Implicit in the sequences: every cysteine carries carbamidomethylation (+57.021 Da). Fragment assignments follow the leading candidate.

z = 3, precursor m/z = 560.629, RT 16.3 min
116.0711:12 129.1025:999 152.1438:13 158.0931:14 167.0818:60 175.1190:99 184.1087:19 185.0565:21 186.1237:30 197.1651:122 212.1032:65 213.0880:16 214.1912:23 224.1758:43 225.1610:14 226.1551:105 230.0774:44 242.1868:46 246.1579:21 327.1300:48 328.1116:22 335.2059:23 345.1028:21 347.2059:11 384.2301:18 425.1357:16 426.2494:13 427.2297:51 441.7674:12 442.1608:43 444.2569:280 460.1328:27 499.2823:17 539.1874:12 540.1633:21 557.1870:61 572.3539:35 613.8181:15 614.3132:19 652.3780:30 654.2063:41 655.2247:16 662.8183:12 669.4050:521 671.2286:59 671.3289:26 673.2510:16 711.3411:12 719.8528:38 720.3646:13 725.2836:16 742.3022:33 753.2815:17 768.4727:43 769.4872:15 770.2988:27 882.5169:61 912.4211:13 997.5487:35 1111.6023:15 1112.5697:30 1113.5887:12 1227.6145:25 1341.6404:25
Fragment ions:
  175.1190 y1 +R
  246.1579 y2 +A
  347.2059 y3 +T
  444.2569 y4 +P
  572.3539 y5 +K
  669.4050 y6 +P
  335.2059 y6++
  768.4727 y7 +V
  882.5169 y8 +N
  441.7674 y8++
  997.5487 y9 +D
  499.2823 y9++
  1112.5697 y10 +N(+0.98)
  1227.6145 y11 +D
  614.3132 y11++
  1341.6404 y12 +N
  671.3289 y12++
  719.8528 y13++ +P
  242.1868 b2 +KI
  912.4211 b8
  158.0931 y1-NH3
  426.2494 y4-H2O
  427.2297 y4-NH3
  652.3780 y6-NH3
  662.8183 y12-NH3++
  711.3411 y13-NH3++
  224.1758 b2-H2O
  225.1610 b2-NH3
  214.1912 a2
  184.1087 int. PN-CO
  212.1032 int. PN
  226.1551 int. PK
  230.0774 int. ND
  327.1300 int. PND
  345.1028 int. NDN(+0.98)
  442.1608 int. PNDN(+0.98)
  460.1328 int. NDN(+0.98)D
  557.1870 int. PNDN(+0.98)D
  671.2286 int. PNDN(+0.98)DN
Peptide: KIPNDN(+0.98)DNVPKPTAR
Conf.: fair, 80%
Not ruled out: KIPN(+0.98)DNDNVPKPTAR (speculative, 20%)
Localization is not certain.
Measured neutral mass: 1678.865 Da

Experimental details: Digestion of the proteins employed trypsin. Fragmented by HCD.